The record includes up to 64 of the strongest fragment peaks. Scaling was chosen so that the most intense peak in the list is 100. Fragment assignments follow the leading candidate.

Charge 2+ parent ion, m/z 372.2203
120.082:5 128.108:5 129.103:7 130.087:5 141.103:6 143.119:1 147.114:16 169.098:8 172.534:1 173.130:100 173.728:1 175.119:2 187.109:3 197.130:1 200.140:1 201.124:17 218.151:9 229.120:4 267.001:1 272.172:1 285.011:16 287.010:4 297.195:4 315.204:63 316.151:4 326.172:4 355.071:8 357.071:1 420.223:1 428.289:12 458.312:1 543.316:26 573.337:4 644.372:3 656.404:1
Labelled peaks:
147.114 y1+ +K
218.151 y2+ +A
315.204 y3+ +P
428.289 y4+ +L
543.316 y5+ +D
656.404 y6+ +L
201.124 b2+ +SL
316.151 b3+ +D
129.103 y1-H2O+
130.087 y1-NH3+
200.140 y2-H2O+
297.195 y3-H2O+
173.130 a2+
141.103 int. PA-CO
169.098 int. PA
229.120 int. LD
326.172 int. DLP
Peptide candidates:
- SLDLPAK - 99%
Chemical formula: C33H58N8O11
Calculated monoisotopic mass: 742.4225 Da
Precursor error: +4.8 ppm
Share of listed intensity explained: 83%
Bonds covered: 6 of 6
Neutral mass: 742.426 Da

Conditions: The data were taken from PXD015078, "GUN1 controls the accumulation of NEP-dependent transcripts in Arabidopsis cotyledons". The sample under study is from Arabidopsis thaliana. Conditions of this sample: strain: Col-0; genotype: wild type; material: seedlings (cotyledons); treatment: lincomycin; time: 6 days after sowing; extract: soluble protein fraction. Digest: trypsin. Acquired on Q Exactive.